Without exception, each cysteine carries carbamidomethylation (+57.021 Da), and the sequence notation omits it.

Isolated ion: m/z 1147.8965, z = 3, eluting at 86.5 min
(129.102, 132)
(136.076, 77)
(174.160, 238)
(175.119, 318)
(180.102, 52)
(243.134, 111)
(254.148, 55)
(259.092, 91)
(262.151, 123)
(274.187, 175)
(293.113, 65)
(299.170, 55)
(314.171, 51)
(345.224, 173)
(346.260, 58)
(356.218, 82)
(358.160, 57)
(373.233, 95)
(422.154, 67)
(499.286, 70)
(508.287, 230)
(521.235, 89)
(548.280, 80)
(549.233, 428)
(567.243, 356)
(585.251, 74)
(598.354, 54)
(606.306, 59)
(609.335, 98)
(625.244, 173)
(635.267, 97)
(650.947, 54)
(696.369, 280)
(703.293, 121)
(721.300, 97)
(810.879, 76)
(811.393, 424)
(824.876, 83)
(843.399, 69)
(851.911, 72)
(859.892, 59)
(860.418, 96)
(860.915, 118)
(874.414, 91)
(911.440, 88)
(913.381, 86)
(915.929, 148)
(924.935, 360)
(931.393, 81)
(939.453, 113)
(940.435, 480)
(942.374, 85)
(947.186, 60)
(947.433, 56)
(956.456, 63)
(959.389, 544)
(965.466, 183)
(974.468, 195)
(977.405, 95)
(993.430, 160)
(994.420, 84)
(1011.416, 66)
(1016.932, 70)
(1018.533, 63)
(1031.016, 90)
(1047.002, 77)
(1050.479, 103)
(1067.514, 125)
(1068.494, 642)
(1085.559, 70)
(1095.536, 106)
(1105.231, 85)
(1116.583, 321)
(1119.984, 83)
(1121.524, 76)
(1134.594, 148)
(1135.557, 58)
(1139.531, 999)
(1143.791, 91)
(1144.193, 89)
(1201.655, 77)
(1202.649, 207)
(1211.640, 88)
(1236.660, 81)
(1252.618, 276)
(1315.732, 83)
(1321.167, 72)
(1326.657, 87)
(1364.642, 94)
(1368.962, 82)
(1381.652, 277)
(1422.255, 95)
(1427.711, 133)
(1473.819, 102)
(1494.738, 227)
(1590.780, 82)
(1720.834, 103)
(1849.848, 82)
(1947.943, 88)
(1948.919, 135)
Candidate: SIGQLVIEHYADTYEEVLELAQEN[+0.9840]STYAVR [confident]
Mods: deamidation on N24 | Calculated mass: 3440.6624 Da | Mass error: +1.5 ppm | Bond coverage: 21 of 29 | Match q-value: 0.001 | Protein's organism: Candida albicans | Residues whose order the peaks leave open: S1-L5, I7-A11
Peak labels: 136.08 immonium Y | 175.12 y1 | 243.13 int. IE | 259.09 int. EE | 274.19 y2 | 293.11 int. YE | 299.17 int. IGQ | 314.17 int. ELA | 345.22 y3 | 356.22 int. LEL | 358.16 int. EEV | 422.15 int. YEE | 499.29 b5 | 508.29 y4 | 598.35 b6 | 609.34 y5 | 696.37 y6 | 811.39 y7 | 860.42 b15++ | 860.92 b15++ M+1 | 915.93 b16-H2O++ | 924.94 b16++ | 940.44 y8 | 965.47 b17-H2O++ | 974.47 b17++ | 1031.02 b18++ | 1050.48 y9-H2O | 1068.49 y9 | 1095.54 b19++ | 1121.52 y10-H2O | 1139.53 y10 | 1211.64 b11 | 1252.62 y11 | 1326.66 b12 | 1364.64 y12-NH3 | 1381.65 y12 | 1427.71 b13 | 1494.74 y13 | 1590.78 b14 | 1947.94 b17

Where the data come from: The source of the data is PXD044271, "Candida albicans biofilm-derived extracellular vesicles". Organism: Candida albicans. Experimental condition: strain: SC5314; material: biofilm-derived extracellular vesicles; medium: RPMI 1640 with HEPES; time: 48 h biofilm growth. The sample was digested using trypsin. The instrument used was Q Exactive HF.